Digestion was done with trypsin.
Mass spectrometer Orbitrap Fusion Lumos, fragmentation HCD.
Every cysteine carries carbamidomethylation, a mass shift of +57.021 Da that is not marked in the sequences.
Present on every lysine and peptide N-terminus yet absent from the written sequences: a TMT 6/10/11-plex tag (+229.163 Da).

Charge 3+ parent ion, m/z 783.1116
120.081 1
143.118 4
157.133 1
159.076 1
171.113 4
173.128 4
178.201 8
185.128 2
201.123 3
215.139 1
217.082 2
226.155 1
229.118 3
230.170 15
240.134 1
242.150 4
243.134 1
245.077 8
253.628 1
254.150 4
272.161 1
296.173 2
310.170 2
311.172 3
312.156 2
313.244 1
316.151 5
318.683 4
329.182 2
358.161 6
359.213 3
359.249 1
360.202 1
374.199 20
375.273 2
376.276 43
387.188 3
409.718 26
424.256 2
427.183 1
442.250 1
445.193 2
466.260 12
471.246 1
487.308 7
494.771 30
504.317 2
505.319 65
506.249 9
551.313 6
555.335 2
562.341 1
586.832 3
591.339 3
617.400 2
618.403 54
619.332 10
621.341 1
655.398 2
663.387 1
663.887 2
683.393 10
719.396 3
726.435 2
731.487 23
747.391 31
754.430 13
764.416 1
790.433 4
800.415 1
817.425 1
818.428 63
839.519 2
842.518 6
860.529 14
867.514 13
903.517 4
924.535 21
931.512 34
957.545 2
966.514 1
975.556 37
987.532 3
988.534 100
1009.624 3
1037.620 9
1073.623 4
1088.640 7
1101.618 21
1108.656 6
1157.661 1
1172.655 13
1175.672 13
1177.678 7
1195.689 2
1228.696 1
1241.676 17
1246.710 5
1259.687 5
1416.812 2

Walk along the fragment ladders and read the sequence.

The neutral mass calculated from the precursor m/z 783.1116 and charge 3+ is 2346.313 Da.

From the C-terminus, the y series, with water plus one proton (19.018) as its origin:
y1 376.276: +357.258 = K(+229.16)
y2 505.319: +129.043 = E
y3 618.403: +113.084 = L/I
y4 731.487: +113.084 = L/I
y5 860.529: +129.042 = E
y6 975.556: +115.027 = D
y7 1088.640: +113.084 = L/I
y8 1175.672: +87.032 = S
y9 1246.710: +71.038 = A
y11 1416.812: +170.102 = a gap that fits A + V, or G + L/I (order open)
Gap from the last y ion to MH+: 930.51 = a gap, not read here

Reading from the N-terminal end, the b series starts at a proton (1.007):
b1 359.213: +358.206 = E with the terminal +229.16
b2 506.249: +147.036 = M(+15.99)
b3 619.332: +113.083 = L/I
b4 747.391: +128.059 = Q
b5 818.428: +71.037 = A
b6 931.512: +113.084 = L/I
b7 988.534: +57.022 = G
b8 1101.618: +113.084 = L/I
b9 1172.655: +71.037 = A
b10 1259.687: +87.032 = S

Assigned peptide EM(ox)LQALGLASIDELIEK, theoretical mass 2346.312 Da. Caveat: nothing in these steps tells L from I.

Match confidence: 99%
Fragment matches: 376.276 (y1), 505.319 (y2), 618.403 (y3), 731.487 (y4), 860.529 (y5), 975.556 (y6), 1088.640 (y7), 1175.672 (y8), 1246.710 (y9), 1416.812 (y11), 359.213 (b1), 506.249 (b2), 619.332 (b3), 747.391 (b4), 818.428 (b5), 931.512 (b6), 988.534 (b7), 1101.618 (b8), 1172.655 (b9), 1259.687 (b10), 359.249 (y1-NH3), 487.308 (y2-H2O), 842.518 (y5-H2O), 957.545 (y6-H2O), 1157.661 (y8-H2O), 1228.696 (y9-H2O), 442.250 (b2-CH4SO), 555.335 (b3-CH4SO), 683.393 (b4-CH4SO), 754.430 (b5-CH4SO), 800.415 (b5-H2O), 867.514 (b6-CH4SO), 924.535 (b7-CH4SO), 1037.620 (b8-CH4SO), 1108.656 (b9-CH4SO), 1195.689 (b10-CH4SO), 1241.676 (b10-H2O), 591.339 (a3), 719.396 (a4), 790.433 (a5), 903.517 (a6), 1073.623 (a8), 143.118 (LG-CO internal), 157.133 (AL-CO internal), 159.076 (AS internal), 171.113 (LG internal), 173.128 (SI-CO internal), 185.128 (AL internal), 201.123 (SI internal), 215.139 (EL-CO internal), 217.082 (DE-CO internal), 229.118 (ID internal), 242.150 (LQ internal), 243.134 (EL internal), 245.077 (DE internal), 254.150 (LAS-H2O internal), 272.161 (LAS internal), 316.151 (SID internal), 329.182 (GLAS internal), 358.161 (IDE internal), 387.188 (ASID internal), 445.193 (SIDE internal), 471.246 (IDEL internal), 230.170 (cleaved tag)